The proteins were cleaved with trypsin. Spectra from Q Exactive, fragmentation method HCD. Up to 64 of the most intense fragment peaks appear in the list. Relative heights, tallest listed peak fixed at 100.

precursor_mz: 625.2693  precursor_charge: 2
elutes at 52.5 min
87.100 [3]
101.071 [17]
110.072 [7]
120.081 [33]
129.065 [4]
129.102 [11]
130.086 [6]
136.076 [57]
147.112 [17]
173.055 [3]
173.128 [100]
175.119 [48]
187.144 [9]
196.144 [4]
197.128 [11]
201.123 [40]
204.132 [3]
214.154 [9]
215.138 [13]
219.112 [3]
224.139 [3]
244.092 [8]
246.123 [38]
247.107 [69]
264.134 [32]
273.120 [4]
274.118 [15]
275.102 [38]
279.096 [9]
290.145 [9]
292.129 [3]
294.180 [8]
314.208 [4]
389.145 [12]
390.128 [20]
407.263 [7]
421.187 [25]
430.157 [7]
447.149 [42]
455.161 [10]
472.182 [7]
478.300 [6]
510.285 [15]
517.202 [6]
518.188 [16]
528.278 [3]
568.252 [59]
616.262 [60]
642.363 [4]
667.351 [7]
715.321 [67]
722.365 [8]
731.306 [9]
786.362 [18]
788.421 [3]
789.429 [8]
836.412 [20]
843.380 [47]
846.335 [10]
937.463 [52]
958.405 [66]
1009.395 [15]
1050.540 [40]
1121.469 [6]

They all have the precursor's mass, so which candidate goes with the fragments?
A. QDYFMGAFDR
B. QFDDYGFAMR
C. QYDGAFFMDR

Result: C, QYDGAFFMDR. b and y ions matched: 5 for A, 2 for B and 10 for C.

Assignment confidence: high, 99%
Ions assigned:
a_1	101.071
imm(F)	120.081
int. GA	129.065
imm(Y)	136.076
int. DG	173.055
y_1	175.119
int. AF	219.112
int. DGA	244.092
a_2	264.134
y_2-NH3	273.120
b_2-H2O	274.118
b_2-NH3	275.102
int. YD	279.096
y_2	290.145
b_2	292.129
b_3-H2O	389.145
b_3-NH3	390.128
y_3	421.187
b_4-NH3	447.149
b_5-H2O	517.202
b_5-NH3	518.188
y_4	568.252
p-H2O++	616.262
y_5	715.321
y_6	786.362
y_7	843.380
y_8	958.405
y_9	1121.469